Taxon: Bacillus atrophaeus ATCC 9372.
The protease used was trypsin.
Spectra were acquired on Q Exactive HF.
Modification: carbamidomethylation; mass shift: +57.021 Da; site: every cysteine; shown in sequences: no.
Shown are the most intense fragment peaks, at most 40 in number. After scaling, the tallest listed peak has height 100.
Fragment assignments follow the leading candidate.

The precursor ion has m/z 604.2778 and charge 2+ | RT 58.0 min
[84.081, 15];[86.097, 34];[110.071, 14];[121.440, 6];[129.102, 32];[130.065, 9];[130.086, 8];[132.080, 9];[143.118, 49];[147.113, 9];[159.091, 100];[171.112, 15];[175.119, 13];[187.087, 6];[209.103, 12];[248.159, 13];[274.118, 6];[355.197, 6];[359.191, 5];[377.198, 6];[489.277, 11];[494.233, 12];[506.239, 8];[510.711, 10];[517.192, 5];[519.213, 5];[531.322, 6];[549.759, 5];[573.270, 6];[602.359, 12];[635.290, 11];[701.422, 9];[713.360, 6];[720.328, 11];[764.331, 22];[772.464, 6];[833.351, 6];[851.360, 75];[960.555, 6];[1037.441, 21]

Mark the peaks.
y1+ +K at 147.113; y2+ +T at 248.159; y3+ +E at 377.198; y4+ +E at 506.239; y5+ +E at 635.290; y6+ +E at 764.331; y7+ +S at 851.360; y8+ +W at 1037.441; b2+ +GL at 171.112; b5+ +WSE at 573.270; y1-H2O+ at 129.102; y1-NH3+ at 130.086; y3-H2O+ at 359.191; y7-H2O+ at 833.351; y8-NH3++ at 510.711; a2+ at 143.118; WS internal at 274.118; Imm-K-NH3 at 84.081; Imm-L/I at 86.097; Imm-W at 159.091

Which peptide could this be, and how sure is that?
GLWSEEEETK
How sure: 99%
Other possibilities: none close

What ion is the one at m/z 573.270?
The ion b5+ accounts for m/z 573.270: the first 5 residues (GLWSE), charge 1+.

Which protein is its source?
Pyruvate dehydrogenase E1 component subunit alpha (BATR1942_05060, A0ABN3Z841), residues 310 to 319.

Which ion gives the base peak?
m/z 159.091 is identified as Imm-W, representing the immonium ion of tryptophan.